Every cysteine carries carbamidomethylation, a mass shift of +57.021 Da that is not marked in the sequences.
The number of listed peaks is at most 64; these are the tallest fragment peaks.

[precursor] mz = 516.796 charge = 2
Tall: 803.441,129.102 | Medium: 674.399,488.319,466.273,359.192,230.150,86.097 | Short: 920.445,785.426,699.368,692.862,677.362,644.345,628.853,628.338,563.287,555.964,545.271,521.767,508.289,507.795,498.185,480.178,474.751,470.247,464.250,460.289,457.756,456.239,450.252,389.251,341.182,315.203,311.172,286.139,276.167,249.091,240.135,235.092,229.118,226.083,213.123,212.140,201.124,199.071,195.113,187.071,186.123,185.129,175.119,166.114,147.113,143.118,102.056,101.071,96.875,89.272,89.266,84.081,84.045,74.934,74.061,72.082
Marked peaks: y1 +R at 175.119, y2 +T at 276.167, y3 +I at 389.251, y4 +V at 488.319, y5 +W at 674.399, y6 +E at 803.441, y7(2+) +K at 466.273, b2 +TK at 230.150, b3 +E at 359.192, b4 +W at 545.271, b5 +V at 644.345, y6-18 at 785.426, y7-17(2+) at 457.756, b2-18 at 212.140, b2-17 at 213.123, b3-18 at 341.182, a1 at 74.061, prec-18(2+) at 507.795, Imm-V at 72.082, Imm-E-18 at 84.045, Imm-K-17 at 84.081, Imm-L/I at 86.097, Imm-E at 102.056
Peptide matches:
1. TKEWVITR [confident]
Molecular formula: C47H77N13O13
Bonds covered: 7 of 7
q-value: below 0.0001
Residues the ladder does not order: none

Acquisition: Conditions of this sample: organism: Synechococcus; treatment: cyanophage infection. Digestion of the proteins employed trypsin. Instrument used: Q Exactive. Fragmentation used: HCD.